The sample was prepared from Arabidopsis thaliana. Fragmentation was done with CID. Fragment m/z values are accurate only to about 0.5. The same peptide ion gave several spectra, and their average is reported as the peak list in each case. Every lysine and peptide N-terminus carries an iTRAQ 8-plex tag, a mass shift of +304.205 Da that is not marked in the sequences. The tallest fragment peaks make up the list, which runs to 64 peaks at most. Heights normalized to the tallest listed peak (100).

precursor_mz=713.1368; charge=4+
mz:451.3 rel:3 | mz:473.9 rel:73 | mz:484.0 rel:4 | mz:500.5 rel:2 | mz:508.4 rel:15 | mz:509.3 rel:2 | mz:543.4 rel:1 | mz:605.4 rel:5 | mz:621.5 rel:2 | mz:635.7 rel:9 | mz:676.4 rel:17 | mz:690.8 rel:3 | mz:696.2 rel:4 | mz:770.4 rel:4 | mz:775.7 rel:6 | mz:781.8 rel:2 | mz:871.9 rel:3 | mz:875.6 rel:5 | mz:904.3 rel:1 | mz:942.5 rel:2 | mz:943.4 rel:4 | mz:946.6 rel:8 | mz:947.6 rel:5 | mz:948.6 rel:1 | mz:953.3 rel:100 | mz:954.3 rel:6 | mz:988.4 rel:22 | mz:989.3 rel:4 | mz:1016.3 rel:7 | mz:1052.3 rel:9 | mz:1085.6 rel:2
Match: DGGAAAQAPTPAIGDSAQFPTLGK
Chance of being right: 0.90
Mods: only the fixed ones
Intensity explained: 52%
Cleavages seen: 9 of 23
Species: Arabidopsis thaliana
Order taken from the database: D1-A4, P9-Q18, F19-T21
Interpreted peaks: y1 = 451.3; b8++ = 473.9; y6++ = 484.0; y2 = 508.4; y2 M+1 = 509.3; b4 = 605.4; y3 = 621.5; b5 = 676.4; b7 = 875.6; b18++ = 942.5; b8 = 946.6; b8 M+1 = 947.6; y17++ = 988.4; y18++ = 1052.3